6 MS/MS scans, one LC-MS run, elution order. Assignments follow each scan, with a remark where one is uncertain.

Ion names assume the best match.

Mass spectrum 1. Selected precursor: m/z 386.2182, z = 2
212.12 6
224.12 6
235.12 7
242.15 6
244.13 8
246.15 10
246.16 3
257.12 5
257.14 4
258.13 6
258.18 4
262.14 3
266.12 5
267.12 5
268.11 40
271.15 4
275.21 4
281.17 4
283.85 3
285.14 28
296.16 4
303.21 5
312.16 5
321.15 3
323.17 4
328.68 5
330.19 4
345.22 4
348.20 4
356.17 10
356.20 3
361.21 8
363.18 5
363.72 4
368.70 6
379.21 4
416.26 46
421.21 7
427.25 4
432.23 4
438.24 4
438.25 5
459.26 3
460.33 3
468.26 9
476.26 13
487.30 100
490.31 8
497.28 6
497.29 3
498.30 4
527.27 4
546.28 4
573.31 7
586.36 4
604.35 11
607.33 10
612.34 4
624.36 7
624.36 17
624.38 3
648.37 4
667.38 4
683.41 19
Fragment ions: 246.15 (y(2) +AR), 345.22 (y(3) +V), 416.26 (y(4) +A), 487.30 (y(5) +A), 624.36 (y(6) +H), 285.14 (b(2) +FH), 356.17 (b(3) +A), 607.33 (y(6)-NH3), 267.12 (b(2)-H2O), 257.14 (a(2)), 242.15 (internal-AAV), 379.21 (internal-HAAV)
Interpretation: FHAAVAR, secure, 99%

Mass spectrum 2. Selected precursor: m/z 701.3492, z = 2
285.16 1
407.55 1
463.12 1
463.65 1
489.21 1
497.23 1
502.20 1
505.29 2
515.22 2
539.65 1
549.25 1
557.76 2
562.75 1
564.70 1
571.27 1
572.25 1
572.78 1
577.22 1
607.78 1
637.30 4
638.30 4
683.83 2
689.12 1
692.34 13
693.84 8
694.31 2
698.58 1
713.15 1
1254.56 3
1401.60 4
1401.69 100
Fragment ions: 505.29 (y(4)), 285.16 (b(2) +QR), 515.22 (b(4) +DD), 497.23 (b(8)-H2O 2+), 562.75 (b(9)-H2O 2+), 692.34 (parent-H2O 2+), 1401.69 (parent)
Interpretation: QRDDRPENMIK, probable, 90%

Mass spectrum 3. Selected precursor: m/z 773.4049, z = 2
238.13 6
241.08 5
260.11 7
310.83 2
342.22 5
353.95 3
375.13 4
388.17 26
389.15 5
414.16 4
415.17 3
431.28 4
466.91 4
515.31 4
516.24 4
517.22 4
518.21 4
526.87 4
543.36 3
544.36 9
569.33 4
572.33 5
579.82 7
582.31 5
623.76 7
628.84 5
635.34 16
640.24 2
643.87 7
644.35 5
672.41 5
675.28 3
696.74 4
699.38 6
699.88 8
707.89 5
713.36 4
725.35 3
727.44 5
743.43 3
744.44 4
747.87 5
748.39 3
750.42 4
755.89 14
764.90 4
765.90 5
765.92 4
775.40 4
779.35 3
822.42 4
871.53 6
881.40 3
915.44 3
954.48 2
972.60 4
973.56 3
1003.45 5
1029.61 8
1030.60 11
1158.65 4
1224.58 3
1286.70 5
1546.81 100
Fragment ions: 543.36 (y(5)), 672.41 (y(6) +E), 743.43 (y(7) +A), 871.53 (y(8) +K), 972.60 (y(9) +T), 1029.61 (y(10) +G), 515.31 (y(10) 2+), 1158.65 (y(11) +E), 579.82 (y(11) 2+), 1286.70 (y(12) +Q), 643.87 (y(12) 2+), 707.89 (y(13) 2+ +Q), 260.11 (b(2) +MQ), 388.17 (b(3) +Q), 675.28 (b(6) +EGT), 1003.45 (b(9) +KAE), 342.22 (y(3)-NH3), 635.34 (y(12)-NH3 2+), 699.38 (y(13)-NH3 2+), 764.90 (parent-NH3 2+), 699.88 (y(13)-NH3 2+ isotope), 1030.60 (y(10) isotope)
Interpretation: MQQEGTKAEIAAIR, secure, 99%

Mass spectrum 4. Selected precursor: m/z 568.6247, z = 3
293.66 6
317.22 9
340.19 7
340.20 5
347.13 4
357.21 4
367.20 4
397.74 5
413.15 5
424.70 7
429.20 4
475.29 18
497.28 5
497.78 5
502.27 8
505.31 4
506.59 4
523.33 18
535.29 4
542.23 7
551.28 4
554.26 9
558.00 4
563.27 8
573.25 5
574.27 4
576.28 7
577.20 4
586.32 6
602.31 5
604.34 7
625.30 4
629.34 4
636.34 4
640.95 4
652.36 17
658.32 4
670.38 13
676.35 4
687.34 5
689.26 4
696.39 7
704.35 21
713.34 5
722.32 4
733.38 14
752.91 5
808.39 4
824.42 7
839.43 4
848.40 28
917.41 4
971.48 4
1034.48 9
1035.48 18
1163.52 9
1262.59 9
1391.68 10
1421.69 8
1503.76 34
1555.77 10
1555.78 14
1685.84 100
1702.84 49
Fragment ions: 475.29 (y(4)), 604.34 (y(5) +E), 733.38 (y(6) +E), 367.20 (y(6) 2+), 848.40 (y(7) +D), 424.70 (y(7) 2+), 1034.48 (y(8) +W), 1163.52 (y(9) +E), 1262.59 (y(10) +V), 1503.76 (y(12) +LK), 670.38 (b(6)), 971.48 (b(8) +WD), 586.32 (y(5)-H2O), 293.66 (y(5)-H2O 2+), 573.25 (y(9)-H2O 2+), 687.34 (y(11)-NH3 2+), 523.33 (b(5)-H2O), 652.36 (b(6)-H2O), 839.43 (b(7)-NH3), 357.21 (internal-KVE)
Interpretation: EALKVEWDEEKAEK, secure, 99%

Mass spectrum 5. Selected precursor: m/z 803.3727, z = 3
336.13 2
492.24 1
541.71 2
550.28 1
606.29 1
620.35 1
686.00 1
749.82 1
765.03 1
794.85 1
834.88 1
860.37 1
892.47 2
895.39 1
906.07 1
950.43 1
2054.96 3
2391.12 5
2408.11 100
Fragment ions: 620.35 (y(5)), 892.47 (y(8) +SNA), 606.29 (y(11) 2+ +DGF), 2054.96 (y(19)), 765.03 (y(21) 3+ +HT), 336.13 (b(3)-H2O), 749.82 (b(14)-H2O 2+), 950.43 (b(18)-NH3 2+), 2408.11 (parent)
Interpretation: DHTPRPSSFGDDGFSNAKPYGR, uncertain, 60%

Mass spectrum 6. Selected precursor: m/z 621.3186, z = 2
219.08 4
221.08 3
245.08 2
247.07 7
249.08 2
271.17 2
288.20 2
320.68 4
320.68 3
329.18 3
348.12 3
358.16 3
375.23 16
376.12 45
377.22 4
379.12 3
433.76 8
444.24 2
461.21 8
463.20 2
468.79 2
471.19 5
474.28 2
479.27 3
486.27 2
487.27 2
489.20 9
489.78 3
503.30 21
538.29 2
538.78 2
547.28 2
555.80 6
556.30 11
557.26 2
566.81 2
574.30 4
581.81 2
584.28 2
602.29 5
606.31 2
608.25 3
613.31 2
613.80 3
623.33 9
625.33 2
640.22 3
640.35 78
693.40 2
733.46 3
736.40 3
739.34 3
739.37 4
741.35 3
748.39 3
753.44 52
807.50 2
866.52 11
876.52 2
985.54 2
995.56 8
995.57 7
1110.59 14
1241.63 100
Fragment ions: 288.20 (y(2) +LR), 375.23 (y(3) +S), 503.30 (y(4) +Q), 640.35 (y(5) +H), 320.68 (y(5) 2+), 753.44 (y(6) +I), 377.22 (y(6) 2+), 866.52 (y(7) +I), 433.76 (y(7) 2+), 995.57 (y(8) +E), 1110.59 (y(9) +D), 555.80 (y(9) 2+), 247.07 (b(2) +MD), 376.12 (b(3) +E), 489.20 (b(4) +I), 602.29 (b(5) +I), 739.34 (b(6) +H), 271.17 (y(2)-NH3), 486.27 (y(4)-NH3), 623.33 (y(5)-NH3), 736.40 (y(6)-NH3), 489.78 (y(8)-NH3 2+), 547.28 (y(9)-NH3 2+), 471.19 (b(4)-H2O), 584.28 (b(5)-H2O), 219.08 (a(2)), 348.12 (a(3)), 461.21 (a(4)), 1241.63 (parent), 329.18 (internal-QSL), 358.16 (internal-DEI)
Interpretation: MDEIIHQSLR, secure, 99%

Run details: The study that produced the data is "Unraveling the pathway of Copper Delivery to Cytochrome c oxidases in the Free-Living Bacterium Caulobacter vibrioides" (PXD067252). Sample: Caulobacter vibrioides NA1000. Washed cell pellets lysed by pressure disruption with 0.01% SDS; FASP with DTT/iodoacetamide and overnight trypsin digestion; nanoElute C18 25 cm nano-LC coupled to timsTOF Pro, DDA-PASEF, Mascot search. The sample: strain: NA1000; material: whole cells. Protease for the digest: trypsin. Analysis was carried out on timsTOF Pro.